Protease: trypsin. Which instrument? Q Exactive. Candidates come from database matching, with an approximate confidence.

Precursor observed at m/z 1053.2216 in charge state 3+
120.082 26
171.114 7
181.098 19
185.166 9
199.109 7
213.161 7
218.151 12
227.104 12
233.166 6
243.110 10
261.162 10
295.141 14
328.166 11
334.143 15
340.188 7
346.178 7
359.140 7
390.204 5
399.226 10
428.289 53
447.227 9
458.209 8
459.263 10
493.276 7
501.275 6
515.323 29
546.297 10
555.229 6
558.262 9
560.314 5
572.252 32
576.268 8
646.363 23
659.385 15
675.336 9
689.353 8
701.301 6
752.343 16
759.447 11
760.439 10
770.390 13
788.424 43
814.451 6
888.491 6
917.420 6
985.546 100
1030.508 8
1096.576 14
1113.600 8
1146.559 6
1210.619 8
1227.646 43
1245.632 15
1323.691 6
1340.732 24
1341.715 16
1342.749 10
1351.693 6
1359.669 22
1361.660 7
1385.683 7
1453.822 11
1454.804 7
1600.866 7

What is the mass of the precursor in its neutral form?
By the relation M = (m/z − 1.00728) × 3, M is 3156.643 Da.

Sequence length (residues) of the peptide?
A total of 28 residues.

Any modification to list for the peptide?
Yes, it has carbamidomethylation on C10.

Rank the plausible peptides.
LVGEFLEPTC[+57.0215]VNPTFIINQPEIMSPLAK
Certainty: 0.99

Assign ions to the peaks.
mz,ion
985.546,y(9)+
428.289,y(4)+
788.424,b(7)+
1227.646,y(11)+
572.252,PTC[+57.0215]VN internal
515.323,y(5)+
120.082,Imm-F
1340.732,y(12)+
646.363,y(6)+
1359.669,b(12)+
181.098,PT-H2O internal
1245.632,b(11)+
659.385,b(6)+
334.143,GEF internal
1096.576,y(10)-NH3+
218.151,y(2)+
227.104,EP internal
1453.822,y(13)+
759.447,y(7)+
328.166,PTF-H2O internal
399.226,b(4)+
546.297,b(5)+
459.263,PTFI internal
261.162,FL internal
243.110,NQ internal
447.227,GEFL internal
558.262,PEIMS internal
185.166,a(2)+
1210.619,y(11)-NH3+
1113.600,y(10)+
458.209,PTC[+57.0215]V internal
213.161,b(2)+
171.114,PT-CO internal
493.276,y(9)++
340.188,LEP internal
346.178,PTF internal
359.140,PTC[+57.0215] internal
199.109,PT internal
888.491,y(8)+
233.166,FL-CO internal
1146.559,b(10)+
390.204,EFL internal